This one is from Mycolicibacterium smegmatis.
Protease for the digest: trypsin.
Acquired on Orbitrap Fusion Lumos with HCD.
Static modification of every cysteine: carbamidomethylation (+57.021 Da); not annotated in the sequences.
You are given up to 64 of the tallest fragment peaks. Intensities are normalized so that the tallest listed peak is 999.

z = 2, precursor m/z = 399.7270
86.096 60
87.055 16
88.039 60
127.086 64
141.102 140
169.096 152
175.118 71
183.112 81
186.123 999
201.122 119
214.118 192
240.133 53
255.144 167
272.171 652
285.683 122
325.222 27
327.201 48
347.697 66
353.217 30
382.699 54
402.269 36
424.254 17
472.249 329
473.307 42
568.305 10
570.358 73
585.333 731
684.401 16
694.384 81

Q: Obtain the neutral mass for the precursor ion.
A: With 1.00728 as the proton mass, (m/z − 1.00728) × 2 = 797.439 Da.

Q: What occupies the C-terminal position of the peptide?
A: R, that is, arginine.

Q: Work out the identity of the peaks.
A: 175.12 is y1 +R; 272.17 is y2 +P; 472.25 is y4 +AE; 585.33 is y5 +L; 684.40 is y6 +V; 214.12 is b2 +NV; 327.20 is b3 +L; 255.14 is y2-NH3; 568.31 is y5-NH3; 87.06 is a1; 186.12 is a2; 86.10 is immonium L/I

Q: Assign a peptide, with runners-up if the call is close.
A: NVLAEPR (98%)

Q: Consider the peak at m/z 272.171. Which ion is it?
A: The peak at m/z 272.171 is assigned to y2, which represents the last 2 residues (PR), charge 1+.

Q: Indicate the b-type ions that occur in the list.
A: b2 and b3.

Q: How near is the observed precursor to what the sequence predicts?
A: Theoretical m/z = 399.7271, thus error = -0.1 ppm.